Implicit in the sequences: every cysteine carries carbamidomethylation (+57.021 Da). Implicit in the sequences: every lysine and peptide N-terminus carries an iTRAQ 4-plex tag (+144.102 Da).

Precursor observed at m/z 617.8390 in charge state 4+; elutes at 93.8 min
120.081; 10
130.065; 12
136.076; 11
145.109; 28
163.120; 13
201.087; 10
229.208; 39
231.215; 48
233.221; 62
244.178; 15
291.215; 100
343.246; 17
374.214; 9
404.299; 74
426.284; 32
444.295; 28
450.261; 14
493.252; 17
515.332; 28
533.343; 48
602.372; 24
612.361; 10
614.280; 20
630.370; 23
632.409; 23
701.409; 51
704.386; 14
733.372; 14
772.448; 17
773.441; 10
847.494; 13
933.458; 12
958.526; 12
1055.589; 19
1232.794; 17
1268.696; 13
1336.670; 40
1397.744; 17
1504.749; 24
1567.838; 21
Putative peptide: VVTWAAEGLENVSVSQVELK, carrying a sodium ion in place of a proton (+21.982 Da) at an undetermined site, high
Precursor neutral mass: 2467.327 Da
Ions assigned:
120.081; 10 = unassigned
130.065; 12 = unassigned
136.076; 11 = unassigned
145.109; 28 = whole tag
163.120; 13 = unassigned
201.087; 10 = AE internal
229.208; 39 = unassigned
231.215; 48 = unassigned
233.221; 62 = unassigned
244.178; 15 = b1
291.215; 100 = y1
343.246; 17 = b2
374.214; 9 = unassigned
404.299; 74 = y2
426.284; 32 = b3-H2O
444.295; 28 = b3
450.261; 14 = unassigned
493.252; 17 = unassigned
515.332; 28 = y3-H2O
533.343; 48 = y3
602.372; 24 = unassigned
612.361; 10 = b4-H2O
614.280; 20 = unassigned
630.370; 23 = b4
632.409; 23 = y4
701.409; 51 = b5
704.386; 14 = unassigned
733.372; 14 = unassigned
772.448; 17 = b6
773.441; 10 = unassigned
847.494; 13 = y6
933.458; 12 = unassigned
958.526; 12 = unassigned
1055.589; 19 = unassigned
1232.794; 17 = unassigned
1268.696; 13 = unassigned
1336.670; 40 = b11
1397.744; 17 = y11
1504.749; 24 = b13-H2O
1567.838; 21 = y13

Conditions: Sample origin: Neisseria gonorrhoeae. Recorded for this sample: material: cells; medium: GC agar; time: 20 h growth; extract: whole-cell lysate, tryptic peptides; itraq channels: reference strain ATCC 49226 (114) and three cephalosporin-resistant clinical isolates (115, 116, 117). Digestion was done with trypsin. Measurements were performed with Q Exactive as the instrument.